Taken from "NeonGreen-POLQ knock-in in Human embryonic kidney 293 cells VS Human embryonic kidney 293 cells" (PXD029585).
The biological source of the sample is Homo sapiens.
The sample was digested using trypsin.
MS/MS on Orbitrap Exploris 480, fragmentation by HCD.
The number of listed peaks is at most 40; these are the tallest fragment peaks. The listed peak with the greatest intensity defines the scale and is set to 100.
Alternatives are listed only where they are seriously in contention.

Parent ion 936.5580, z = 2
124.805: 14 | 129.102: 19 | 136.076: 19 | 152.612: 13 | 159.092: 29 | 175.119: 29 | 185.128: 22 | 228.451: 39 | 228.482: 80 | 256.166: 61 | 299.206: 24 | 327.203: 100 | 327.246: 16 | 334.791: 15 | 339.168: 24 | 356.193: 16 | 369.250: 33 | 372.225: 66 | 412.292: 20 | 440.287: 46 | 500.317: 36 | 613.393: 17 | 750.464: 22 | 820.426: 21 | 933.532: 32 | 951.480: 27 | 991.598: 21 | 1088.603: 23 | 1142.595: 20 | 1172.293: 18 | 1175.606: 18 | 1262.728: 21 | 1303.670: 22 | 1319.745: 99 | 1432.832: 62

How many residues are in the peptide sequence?
Residue count: 19.

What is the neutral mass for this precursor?
Evaluating 2 × (m/z − 1.00728) gives 1871.101 Da.

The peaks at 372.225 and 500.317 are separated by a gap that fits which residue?
The residue matching the gap of 128.092 is lysine (K), residue mass 128.095.

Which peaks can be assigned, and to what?
y4 372.225; y5 +K 500.317; y7 +HI 750.464; y9 +QI 991.598; y12 +GVD 1262.728; y13 +G 1319.745; y14 +L 1432.832; b2 +LA 185.128; b3 +A 256.166; b4 +A 327.203; b5 +I 440.287; y1-H2O 129.102; a4 299.206; a5 412.292; internal AAIL 369.250

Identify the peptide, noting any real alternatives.
LAAAILGGVDQIHIKPGAK (prob. 0.99)

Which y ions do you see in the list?
y4, y5, y7, y9, y12, y13 and y14.

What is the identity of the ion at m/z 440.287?
m/z 440.287 corresponds to b5, i.e. the first 5 residues (LAAAI), charge 1+.

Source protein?
rRNA 2'-O-methyltransferase fibrillarin (FBL, P22087), residues 144 to 162.

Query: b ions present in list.
b2, b3, b4 and b5.